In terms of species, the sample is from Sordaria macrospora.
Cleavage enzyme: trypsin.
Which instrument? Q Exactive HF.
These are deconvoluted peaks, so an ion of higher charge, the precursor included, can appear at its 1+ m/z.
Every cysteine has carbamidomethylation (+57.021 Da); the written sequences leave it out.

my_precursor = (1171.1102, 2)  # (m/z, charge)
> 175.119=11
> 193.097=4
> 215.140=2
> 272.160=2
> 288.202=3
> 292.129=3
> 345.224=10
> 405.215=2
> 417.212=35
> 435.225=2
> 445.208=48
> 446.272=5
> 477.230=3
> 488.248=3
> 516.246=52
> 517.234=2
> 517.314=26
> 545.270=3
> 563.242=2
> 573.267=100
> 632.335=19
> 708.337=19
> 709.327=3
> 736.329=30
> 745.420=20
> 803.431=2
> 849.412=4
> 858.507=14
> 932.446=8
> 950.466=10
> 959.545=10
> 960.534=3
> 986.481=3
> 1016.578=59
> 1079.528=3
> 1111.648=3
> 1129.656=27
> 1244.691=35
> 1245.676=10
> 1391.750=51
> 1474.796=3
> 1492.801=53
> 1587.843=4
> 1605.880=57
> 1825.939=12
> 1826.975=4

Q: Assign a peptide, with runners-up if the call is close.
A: (-17.03)-QLGYAGYLTFDLGTLLDATGIR 99%

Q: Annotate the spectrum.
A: 175.119 -> y1, 215.140 -> int(LT), 272.160 -> int(LGT), 288.202 -> y2, 292.129 -> int(GYA), 345.224 -> y3, 405.215 -> int(LGYA), 417.212 -> a4, 435.225 -> int(GYLT), 445.208 -> b4, 446.272 -> y4, 477.230 -> int(LTFD), 488.248 -> a5, 516.246 -> b5, 517.314 -> y5, 545.270 -> a6, 573.267 -> b6, 632.335 -> y6, 708.337 -> a7, 736.329 -> b7, 745.420 -> y7, 849.412 -> b8, 858.507 -> y8, 932.446 -> b9-H2O, 950.466 -> b9, 959.545 -> y9, 1016.578 -> y10, 1079.528 -> b10-H2O, 1111.648 -> y11-H2O, 1129.656 -> y11, 1244.691 -> y12, 1391.750 -> y13, 1474.796 -> y14-H2O, 1492.801 -> y14, 1605.880 -> y15

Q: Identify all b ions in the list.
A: b4, b5, b6, b7, b8 and b9.